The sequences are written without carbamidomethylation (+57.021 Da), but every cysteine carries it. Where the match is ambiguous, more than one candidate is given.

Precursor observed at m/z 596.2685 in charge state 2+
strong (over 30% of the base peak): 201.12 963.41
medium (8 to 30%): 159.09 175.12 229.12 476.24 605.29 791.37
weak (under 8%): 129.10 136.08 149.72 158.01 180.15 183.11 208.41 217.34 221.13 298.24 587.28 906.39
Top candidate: DLGDWEATER
Estimated confidence: near certain
Mods: none | Matched intensity: 86% | Backbone bonds with an ion: 6 of 9 | Protein: L-xylulose reductase (DCXR, Q7Z4W1) | Position in protein: 60-69 | Protein's organism: Homo sapiens | Precursor neutral mass: 1190.522 Da
Explained peaks: 159.09 = imm. W; 175.12 = y1; 201.12 = a2; 229.12 = b2; 476.24 = y4; 587.28 = y5-18; 605.29 = y5; 791.37 = y6; 906.39 = y7; 963.41 = y8

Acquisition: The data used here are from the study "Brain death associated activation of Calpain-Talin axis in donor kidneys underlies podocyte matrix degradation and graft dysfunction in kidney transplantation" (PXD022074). The origin of the sample is Homo sapiens. The digestion used trypsin. These spectra were measured on Q Exactive HF.